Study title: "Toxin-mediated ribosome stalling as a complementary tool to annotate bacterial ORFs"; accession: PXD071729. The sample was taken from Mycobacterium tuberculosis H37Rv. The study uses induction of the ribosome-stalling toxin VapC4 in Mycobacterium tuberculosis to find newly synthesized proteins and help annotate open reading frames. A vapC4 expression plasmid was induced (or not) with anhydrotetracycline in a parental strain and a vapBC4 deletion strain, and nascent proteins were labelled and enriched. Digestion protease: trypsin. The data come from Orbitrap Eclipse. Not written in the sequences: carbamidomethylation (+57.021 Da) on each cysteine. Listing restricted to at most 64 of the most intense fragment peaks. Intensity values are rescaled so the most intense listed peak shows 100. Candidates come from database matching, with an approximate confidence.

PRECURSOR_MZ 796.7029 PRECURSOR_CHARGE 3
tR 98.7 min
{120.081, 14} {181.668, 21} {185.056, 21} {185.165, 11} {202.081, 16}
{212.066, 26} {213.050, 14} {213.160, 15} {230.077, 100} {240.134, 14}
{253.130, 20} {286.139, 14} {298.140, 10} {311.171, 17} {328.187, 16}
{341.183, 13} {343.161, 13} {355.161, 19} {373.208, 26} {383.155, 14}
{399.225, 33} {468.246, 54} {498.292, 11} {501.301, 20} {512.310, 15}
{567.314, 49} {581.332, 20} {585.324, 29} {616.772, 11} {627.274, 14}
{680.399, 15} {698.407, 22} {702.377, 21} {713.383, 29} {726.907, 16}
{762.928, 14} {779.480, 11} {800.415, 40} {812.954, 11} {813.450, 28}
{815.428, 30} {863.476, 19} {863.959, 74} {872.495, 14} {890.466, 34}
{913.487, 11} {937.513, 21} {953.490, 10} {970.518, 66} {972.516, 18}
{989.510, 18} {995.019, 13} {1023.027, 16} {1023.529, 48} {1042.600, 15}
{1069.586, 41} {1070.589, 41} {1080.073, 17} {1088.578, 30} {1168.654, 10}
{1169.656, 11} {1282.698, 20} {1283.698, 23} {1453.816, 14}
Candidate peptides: {"AAEDDCPPPGYDITALLQAHPH": 0.55}
Ions assigned: 253.130 y2+ +PH | 702.377 y6+ | 815.428 y15++ | 863.959 y16++ +P | 970.518 y9-NH3+